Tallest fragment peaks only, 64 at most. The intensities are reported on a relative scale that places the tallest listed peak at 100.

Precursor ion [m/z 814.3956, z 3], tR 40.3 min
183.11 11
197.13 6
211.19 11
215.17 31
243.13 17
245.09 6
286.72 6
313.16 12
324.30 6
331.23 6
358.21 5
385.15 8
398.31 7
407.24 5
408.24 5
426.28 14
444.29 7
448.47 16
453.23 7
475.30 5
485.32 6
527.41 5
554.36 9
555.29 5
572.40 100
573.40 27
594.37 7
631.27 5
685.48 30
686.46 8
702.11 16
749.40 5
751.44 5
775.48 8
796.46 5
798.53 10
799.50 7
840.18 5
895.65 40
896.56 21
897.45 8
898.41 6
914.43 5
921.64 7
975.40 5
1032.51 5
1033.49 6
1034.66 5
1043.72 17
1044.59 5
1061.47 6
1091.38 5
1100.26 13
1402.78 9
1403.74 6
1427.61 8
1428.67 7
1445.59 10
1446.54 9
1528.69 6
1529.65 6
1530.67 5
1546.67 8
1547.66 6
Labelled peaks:
| m/z | ion |
|---|---|
| 215.17 | a2 |
| 243.13 | b2 |
| 286.72 | y6++ |
| 313.16 | y3-H2O |
| 331.23 | y3 |
| 448.47 | y9++ |
| 453.23 | b4-H2O |
| 475.30 | y5 |
| 554.36 | y6-H2O |
| 555.29 | y6-H2O 13C |
| 572.40 | y6 |
| 573.40 | y6 13C |
| 685.48 | y7 |
| 686.46 | y7 13C |
| 798.53 | y8 |
| 840.18 | y16++ |
| 895.65 | y9 |
| 896.56 | y9 13C |
| 914.43 | b7 |
| 921.64 | y17++ |
| 1033.49 | a8 |
| 1043.72 | y19++ |
| 1061.47 | b8 |
| 1100.26 | y20++ |
| 1427.61 | b12-H2O |
| 1428.67 | b12-H2O 13C |
| 1445.59 | b12 |
| 1446.54 | b12 13C |
| 1528.69 | b13-H2O |
| 1529.65 | b13-H2O 13C |
| 1546.67 | b13 |
| 1547.66 | b13 13C |
Candidate: ELLDEYEFPGDDTPIIPGSALK, carrying a sodium ion in place of a proton (+21.982 Da) at an undetermined site, very likely, 90%

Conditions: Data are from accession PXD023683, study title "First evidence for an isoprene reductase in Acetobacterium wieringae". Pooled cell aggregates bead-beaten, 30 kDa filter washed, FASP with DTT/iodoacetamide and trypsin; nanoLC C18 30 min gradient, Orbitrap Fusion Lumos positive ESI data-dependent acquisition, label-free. Proteins were subjected to digestion with trypsin. MS instrument: Orbitrap Fusion Lumos | fragmentation: HCD. MS2 resolution: low (0.5 m/z tolerance).